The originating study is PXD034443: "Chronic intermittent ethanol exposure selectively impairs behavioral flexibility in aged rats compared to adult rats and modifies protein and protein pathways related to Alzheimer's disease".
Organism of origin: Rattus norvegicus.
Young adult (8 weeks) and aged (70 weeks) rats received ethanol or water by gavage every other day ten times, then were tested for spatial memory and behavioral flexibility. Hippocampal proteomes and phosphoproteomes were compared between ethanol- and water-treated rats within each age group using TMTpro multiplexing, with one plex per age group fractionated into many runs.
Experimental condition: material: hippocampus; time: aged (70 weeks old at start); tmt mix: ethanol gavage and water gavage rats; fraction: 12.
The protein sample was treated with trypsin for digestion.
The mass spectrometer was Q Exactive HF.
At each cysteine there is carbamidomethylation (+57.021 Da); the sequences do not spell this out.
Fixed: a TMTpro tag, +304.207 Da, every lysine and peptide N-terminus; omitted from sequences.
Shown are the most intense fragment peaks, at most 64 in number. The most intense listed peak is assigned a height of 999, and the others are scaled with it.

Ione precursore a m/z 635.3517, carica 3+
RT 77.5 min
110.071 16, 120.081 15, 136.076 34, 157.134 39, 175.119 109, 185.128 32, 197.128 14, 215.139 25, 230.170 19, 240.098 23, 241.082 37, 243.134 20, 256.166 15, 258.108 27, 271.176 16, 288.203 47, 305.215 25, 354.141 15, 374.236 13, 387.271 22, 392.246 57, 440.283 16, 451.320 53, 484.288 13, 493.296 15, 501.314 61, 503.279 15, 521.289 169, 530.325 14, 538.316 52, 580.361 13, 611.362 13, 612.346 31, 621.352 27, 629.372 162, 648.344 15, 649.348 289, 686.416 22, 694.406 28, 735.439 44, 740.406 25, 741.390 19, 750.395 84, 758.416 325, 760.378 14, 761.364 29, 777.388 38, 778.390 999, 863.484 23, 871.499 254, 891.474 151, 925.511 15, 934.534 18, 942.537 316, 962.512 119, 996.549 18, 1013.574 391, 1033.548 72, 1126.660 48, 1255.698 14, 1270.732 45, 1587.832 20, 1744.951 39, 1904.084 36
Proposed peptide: SEQEIAALEQNVIR, probability 99%
PTMs: only the fixed ones; Molecular formula: C75[13C]7H139N21[15N]2O28; Error: -0.1 ppm; Explained intensity: 87%; Source protein: LRR binding FLII interacting protein 1 (Lrrfip1, A0A8I6A6Y5); Protein positions: 597-610; Protein's organism: Rattus norvegicus; Order taken from the database: none
Annotated peaks: IA-CO internal (157.134), y1+ (175.119), IA internal (185.128), EI-CO internal (215.139), EQ-H2O internal (240.098), EI internal (243.134), IAA internal (256.166), EQ internal (258.108), y2-NH3+ (271.176), y2+ (288.203), tag ion (305.215), y3+ (387.271), b1+ (392.246), y4-NH3+ (484.288), a2+ (493.296), y4+ (501.314), b2-H2O+ (503.279), b2+ (521.289), y5-NH3+ (612.346), a3+ (621.352), y5+ (629.372), b3+ (649.348), y6-H2O+ (740.406), y6-NH3+ (741.390), a4+ (750.395), y6+ (758.416), b4-H2O+ (760.378), b4-NH3+ (761.364), b4+ (778.390), a5+ (863.484), y7+ (871.499), b5+ (891.474), y8-NH3+ (925.511), y8+ (942.537), b6+ (962.512), y9-NH3+ (996.549), y9+ (1013.574), b7+ (1033.548), y10+ (1126.660), y11+ (1255.698)